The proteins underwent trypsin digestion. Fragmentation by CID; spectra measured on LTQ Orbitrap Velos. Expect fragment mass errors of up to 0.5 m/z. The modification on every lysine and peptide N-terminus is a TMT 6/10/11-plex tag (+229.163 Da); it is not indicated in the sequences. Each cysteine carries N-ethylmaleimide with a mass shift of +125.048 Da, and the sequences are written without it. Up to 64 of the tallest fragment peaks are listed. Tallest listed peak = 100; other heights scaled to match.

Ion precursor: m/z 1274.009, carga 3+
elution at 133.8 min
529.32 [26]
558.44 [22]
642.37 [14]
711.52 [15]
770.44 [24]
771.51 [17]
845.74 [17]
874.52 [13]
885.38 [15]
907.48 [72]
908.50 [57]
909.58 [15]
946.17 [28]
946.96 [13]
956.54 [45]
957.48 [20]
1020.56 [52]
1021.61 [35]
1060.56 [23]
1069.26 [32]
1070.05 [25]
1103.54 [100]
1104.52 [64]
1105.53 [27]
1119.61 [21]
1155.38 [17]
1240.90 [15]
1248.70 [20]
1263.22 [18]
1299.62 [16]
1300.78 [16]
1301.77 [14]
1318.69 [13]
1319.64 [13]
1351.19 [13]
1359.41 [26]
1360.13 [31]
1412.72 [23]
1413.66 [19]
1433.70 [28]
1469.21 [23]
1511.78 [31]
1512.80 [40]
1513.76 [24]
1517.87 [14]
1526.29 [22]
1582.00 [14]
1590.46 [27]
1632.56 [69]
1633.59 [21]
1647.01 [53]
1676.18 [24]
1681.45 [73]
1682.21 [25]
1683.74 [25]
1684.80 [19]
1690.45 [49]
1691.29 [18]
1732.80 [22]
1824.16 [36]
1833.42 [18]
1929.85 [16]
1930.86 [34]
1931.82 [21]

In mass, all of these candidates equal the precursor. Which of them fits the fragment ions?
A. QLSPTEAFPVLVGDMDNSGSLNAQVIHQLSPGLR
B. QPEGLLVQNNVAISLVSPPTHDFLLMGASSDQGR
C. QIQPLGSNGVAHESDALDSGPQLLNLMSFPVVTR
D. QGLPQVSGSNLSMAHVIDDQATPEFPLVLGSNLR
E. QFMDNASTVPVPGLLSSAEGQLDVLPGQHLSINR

Candidate A.

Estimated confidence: very high, 99%
Marked peaks: {"529.32": "y5", "558.44": "b3", "642.37": "y6", "770.44": "y7", "885.38": "b6", "907.48": "y8", "946.17": "y18^2", "956.54": "b7", "957.48": "b7+i", "1020.56": "y9", "1021.61": "y9+i", "1069.26": "y20^2", "1103.54": "b8", "1104.52": "b8+i", "1119.61": "y10", "1155.38": "y22^2 or y33^3", "1299.62": "b10", "1300.78": "b10+i", "1318.69": "y12", "1319.64": "y12+i", "1351.19": "b24^2", "1359.41": "y26^2", "1412.72": "b11", "1413.66": "b11+i", "1511.78": "b12", "1683.74": "b14", "1684.80": "b14+i", "1929.85": "b16"}